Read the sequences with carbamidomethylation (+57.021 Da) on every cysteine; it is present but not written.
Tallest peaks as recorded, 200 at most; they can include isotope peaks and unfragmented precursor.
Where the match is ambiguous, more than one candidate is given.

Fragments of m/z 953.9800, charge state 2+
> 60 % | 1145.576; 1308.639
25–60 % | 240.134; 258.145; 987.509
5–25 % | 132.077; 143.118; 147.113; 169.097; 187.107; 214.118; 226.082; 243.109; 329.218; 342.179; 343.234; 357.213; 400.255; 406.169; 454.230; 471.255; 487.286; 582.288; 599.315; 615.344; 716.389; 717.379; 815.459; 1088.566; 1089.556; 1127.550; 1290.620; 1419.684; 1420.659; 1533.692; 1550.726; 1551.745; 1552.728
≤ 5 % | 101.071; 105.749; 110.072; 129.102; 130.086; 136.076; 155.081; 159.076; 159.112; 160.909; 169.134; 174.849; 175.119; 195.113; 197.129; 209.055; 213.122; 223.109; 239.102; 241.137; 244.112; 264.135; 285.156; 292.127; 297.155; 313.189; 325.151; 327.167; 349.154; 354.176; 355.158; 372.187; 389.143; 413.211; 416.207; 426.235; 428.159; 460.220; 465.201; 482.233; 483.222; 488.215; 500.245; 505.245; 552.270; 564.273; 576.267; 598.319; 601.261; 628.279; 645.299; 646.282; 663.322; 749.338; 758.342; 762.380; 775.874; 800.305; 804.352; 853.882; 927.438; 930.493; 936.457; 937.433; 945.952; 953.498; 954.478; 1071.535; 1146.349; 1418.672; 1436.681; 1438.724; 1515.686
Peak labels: 147.113 is y1; 343.234 is y3; 400.255 is y4; 487.286 is y5; 615.344 is y6; 716.389 is y7; 815.459 is y8; 930.493 is y9; 987.509 is y10; 1088.566 is y11; 1145.576 is y12; 1308.639 is y13; 1436.681 is y14; 1550.726 is y15; 775.874 is y15^2; 187.107 is b2; 258.145 is b3; 357.213 is b4; 471.255 is b5; 599.315 is b6; 762.380 is b7; 1420.659 is b14; 129.102 is y1-H2O; 130.086 is y1-NH3; 598.319 is y6-NH3; 1071.535 is y11-NH3; 1290.620 is y13-H2O; 1418.672 is y14-H2O; 1419.684 is y14-NH3; 169.097 is b2-H2O; 240.134 is b3-H2O; 454.230 is b5-NH3; 582.288 is b6-NH3; 159.112 is a2; 329.218 is a4; 155.081 is internal GP; 159.076 is internal SA; 169.134 is internal PV-CO; 197.129 is internal PV; 214.118 is internal VN; 243.109 is internal NQ; 264.135 is internal QY-CO; 285.156 is internal AVN; 292.127 is internal QY; 342.179 is internal VNQ; 372.187 is internal SAVN; 406.169 is internal NQY; 413.211 is internal AVNQ; 101.071 is Q immonium; 136.076 is Y immonium; 241.137 is b3-H2O 13C; 244.112 is internal NQ 13C
Top candidate: VSAVNQYGTGDVTQSGPVK (confidence 99%)
Modifications: none; Elemental formula: C81H131N23O30; Intensity explained: 79%; Bond coverage: 16 of 18; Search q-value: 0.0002; Source protein: Titin isoform X1 (ttn.2, A0AC58GHF7); Position in protein: 19245-19263; Residues the ladder does not order: V1-S2, P17-V18

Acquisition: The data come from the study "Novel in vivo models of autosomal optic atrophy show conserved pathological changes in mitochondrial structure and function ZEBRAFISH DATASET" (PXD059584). Derived from Danio rerio. The study tests how loss of Opa1, the gene behind autosomal optic atrophy, affects mitochondrial proteins in vivo, using zebrafish opa1 crispant larvae. Heads of opa1 crispant and buffer-injected control larvae at about 123 hours post fertilisation were compared by label-free proteomics. Experimental condition: material: larval heads. Proteolysis was carried out with trypsin. Which instrument? Q Exactive. Fragments with a clear isotope pattern were recalculated as singly charged ions.